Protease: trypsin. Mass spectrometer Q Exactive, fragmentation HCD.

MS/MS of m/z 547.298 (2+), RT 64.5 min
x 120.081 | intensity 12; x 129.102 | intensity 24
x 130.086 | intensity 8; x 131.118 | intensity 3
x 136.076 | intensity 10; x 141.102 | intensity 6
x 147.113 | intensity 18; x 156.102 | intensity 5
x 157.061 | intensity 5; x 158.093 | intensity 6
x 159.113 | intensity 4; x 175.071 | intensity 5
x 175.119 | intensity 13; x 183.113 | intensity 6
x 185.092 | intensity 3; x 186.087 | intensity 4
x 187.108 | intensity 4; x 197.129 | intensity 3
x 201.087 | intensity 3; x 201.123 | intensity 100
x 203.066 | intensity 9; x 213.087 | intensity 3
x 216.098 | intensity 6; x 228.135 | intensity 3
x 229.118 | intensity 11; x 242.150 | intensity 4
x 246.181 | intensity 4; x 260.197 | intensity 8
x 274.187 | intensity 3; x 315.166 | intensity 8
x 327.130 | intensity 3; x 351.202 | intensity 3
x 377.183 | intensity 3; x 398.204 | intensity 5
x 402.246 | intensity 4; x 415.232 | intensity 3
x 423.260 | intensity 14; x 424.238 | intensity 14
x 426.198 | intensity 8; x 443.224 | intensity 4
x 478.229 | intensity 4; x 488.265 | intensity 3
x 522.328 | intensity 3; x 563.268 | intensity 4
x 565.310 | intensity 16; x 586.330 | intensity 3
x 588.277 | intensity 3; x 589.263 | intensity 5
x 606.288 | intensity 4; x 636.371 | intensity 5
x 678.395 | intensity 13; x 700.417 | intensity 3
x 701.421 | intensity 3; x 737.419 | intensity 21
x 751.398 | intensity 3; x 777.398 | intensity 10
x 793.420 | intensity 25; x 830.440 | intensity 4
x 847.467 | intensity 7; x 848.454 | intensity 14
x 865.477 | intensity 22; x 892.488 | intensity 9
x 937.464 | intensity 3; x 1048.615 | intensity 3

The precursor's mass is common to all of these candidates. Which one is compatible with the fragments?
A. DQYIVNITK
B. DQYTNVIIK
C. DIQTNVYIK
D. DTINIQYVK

Best fit: C

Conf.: confident
Annotated peaks:
ion	m/z
y1	147.11
y2	260.20
y3	423.26
y4	522.33
y5	636.37
y6	737.42
y7	865.48
b2	229.12
y1-18	129.10
y1-17	130.09
y7-18	847.47
y7-17	848.45
y7-18^2	424.24
a2	201.12
TN internal	216.10
IQ internal	242.15
TNV internal	315.17
NVY internal	377.18
QTNV internal	443.22
TNVY internal	478.23
imm(Y)	136.08